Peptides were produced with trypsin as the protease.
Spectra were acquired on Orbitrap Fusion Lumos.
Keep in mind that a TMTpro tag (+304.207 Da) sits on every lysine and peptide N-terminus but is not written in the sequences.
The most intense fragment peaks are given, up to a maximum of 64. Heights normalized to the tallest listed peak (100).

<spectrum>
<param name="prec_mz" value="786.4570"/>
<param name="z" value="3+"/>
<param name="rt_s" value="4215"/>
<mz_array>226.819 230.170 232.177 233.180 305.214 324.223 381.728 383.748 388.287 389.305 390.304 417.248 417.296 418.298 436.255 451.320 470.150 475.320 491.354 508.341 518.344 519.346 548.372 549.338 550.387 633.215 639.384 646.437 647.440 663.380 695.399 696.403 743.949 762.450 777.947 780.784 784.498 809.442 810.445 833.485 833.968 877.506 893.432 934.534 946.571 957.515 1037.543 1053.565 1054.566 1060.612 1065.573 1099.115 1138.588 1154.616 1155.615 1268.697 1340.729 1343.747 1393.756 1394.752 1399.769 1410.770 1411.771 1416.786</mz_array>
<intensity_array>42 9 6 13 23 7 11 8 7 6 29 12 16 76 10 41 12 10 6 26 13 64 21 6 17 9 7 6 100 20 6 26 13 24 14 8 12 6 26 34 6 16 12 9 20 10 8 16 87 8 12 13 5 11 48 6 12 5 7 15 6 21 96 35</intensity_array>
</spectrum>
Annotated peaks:
* 451.32 = y1 +K
* 550.39 = y2 +V
* 647.44 = y3 +P
* 324.22 = y3^2
* 784.50 = y4 +H
* 436.26 = b1 +M
* 549.34 = b2 +I
* 663.38 = b3 +N
* 762.45 = b4 +V
* 833.49 = b5 +A
* 946.57 = b6 +L
* 1060.61 = b7 +N
* 780.78 = prec-17^3
* 305.21 = tag ion
Candidate: MINVALNNGTLQHPVK - firm, 99%
PTMs: only the fixed ones | Elemental formula: C92[13C]14H179N25[15N]4O28S | Calculated monoisotopic mass: 2356.3546 Da | Intensity explained: 26% | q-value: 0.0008 | Order not shown by the fragments: N8-Q12